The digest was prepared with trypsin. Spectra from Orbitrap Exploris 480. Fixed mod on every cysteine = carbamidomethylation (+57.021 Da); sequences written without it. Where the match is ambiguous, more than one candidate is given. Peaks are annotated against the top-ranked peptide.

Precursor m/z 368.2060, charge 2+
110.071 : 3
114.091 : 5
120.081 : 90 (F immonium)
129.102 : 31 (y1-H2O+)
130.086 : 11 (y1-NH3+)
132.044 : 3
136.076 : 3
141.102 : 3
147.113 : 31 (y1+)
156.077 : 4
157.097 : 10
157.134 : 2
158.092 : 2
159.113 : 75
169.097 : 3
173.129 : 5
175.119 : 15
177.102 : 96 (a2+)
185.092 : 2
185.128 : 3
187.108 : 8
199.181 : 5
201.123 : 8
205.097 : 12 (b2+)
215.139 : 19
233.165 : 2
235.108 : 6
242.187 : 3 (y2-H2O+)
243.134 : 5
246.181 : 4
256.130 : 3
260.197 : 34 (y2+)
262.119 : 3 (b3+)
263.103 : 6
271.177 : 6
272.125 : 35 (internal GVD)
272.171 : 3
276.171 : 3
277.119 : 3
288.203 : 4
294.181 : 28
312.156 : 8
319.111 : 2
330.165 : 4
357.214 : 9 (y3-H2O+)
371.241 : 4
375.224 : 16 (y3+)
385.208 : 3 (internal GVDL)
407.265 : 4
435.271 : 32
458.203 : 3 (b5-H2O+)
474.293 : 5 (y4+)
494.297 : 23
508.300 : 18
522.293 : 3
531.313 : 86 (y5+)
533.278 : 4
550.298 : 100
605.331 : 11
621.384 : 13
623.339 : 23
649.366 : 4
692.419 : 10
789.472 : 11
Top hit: GFGVDLK [95%]
Share of listed intensity explained: 47% | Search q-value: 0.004 | Precursor neutral mass: 734.397 Da | Stretches of unproven order: G1-F2